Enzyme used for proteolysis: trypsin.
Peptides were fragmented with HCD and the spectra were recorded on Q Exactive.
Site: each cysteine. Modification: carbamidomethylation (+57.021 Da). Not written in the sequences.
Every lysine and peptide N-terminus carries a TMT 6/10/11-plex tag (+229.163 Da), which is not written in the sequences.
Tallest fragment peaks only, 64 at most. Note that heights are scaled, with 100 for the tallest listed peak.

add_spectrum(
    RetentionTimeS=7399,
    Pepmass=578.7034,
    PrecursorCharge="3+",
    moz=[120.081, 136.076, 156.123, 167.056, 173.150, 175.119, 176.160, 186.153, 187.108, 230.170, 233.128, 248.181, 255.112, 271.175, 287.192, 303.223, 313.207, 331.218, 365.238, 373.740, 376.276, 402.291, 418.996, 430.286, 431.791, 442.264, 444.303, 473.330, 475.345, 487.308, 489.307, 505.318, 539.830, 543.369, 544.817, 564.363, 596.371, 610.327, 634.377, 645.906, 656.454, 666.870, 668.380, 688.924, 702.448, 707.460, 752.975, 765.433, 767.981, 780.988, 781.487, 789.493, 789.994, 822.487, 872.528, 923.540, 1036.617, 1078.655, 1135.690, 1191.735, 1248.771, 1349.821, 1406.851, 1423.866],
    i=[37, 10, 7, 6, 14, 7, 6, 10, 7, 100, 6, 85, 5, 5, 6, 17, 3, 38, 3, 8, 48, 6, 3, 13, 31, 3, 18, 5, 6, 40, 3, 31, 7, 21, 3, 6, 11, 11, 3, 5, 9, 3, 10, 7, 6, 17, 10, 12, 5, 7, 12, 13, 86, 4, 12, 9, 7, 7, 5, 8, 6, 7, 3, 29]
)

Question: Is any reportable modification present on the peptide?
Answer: No reportable modification.

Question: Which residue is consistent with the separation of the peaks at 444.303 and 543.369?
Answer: The observed gap, 99.066, agrees with the residue mass of valine (V), 99.068.

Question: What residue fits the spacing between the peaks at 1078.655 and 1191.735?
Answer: The spacing of 113.080 matches leucine or isoleucine (L/I), whose residue mass is 113.084.

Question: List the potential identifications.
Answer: TLVITDKEK (0.99)

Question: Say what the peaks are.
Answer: 230.170 -> intact tag, 376.276 -> y1, 487.308 -> y2-H2O, 331.218 -> b1, 431.791 -> y3 2+, 505.318 -> y2, 543.369 -> b3, 444.303 -> b2, 303.223 -> a1, 872.528 -> b6, 596.371 -> y6 2+, 656.454 -> b4, 1191.735 -> y6, 539.830 -> y5 2+, 1078.655 -> y5, 702.448 -> y8 2+, 645.906 -> y7 2+, 489.307 -> y4 2+

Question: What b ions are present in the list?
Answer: b1, b2, b3, b4 and b6.